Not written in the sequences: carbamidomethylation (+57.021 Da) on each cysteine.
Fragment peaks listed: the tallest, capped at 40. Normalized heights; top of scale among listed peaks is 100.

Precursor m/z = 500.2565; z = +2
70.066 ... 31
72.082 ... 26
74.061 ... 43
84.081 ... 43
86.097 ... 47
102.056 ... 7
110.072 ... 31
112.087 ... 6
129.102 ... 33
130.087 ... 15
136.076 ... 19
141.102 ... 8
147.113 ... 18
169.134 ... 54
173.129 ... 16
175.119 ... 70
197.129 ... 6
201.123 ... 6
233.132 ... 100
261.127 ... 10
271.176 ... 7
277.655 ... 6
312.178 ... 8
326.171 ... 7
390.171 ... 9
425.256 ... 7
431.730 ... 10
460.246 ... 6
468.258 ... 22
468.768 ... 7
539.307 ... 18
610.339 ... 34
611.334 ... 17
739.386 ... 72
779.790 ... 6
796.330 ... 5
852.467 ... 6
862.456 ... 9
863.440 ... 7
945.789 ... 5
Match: M[+15.9949]IEANIHR
Chance of being right: 0.99
Chemical formula: C41H70N14O13S
Monoisotopic mass: 998.4967 Da
Precursor mass error: +1.7 ppm
Matched intensity: 54%
Cleavages seen: 7 of 7
From protein: Circadian locomoter output cycles protein kaput (CLOCK, O15516)
Observed mass: 998.498 Da
Explained peaks: 86.097 is Imm-L/I | 102.056 is Imm-E | 110.072 is Imm-H | 112.087 is Imm-R-NH3 | 175.119 is y1 | 197.129 is b2-CH4SO | 233.132 is a2 | 261.127 is b2 | 312.178 is y2 | 326.171 is b3-CH4SO | 390.171 is b3 | 425.256 is y3 | 468.258 is precursor-CH4SO 2+ | 539.307 is y4 | 610.339 is y5 | 739.386 is y6 | 852.467 is y7

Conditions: Sample origin: Homo sapiens. Proteins were cut into peptides with trypsin. Fragmentation mode: HCD.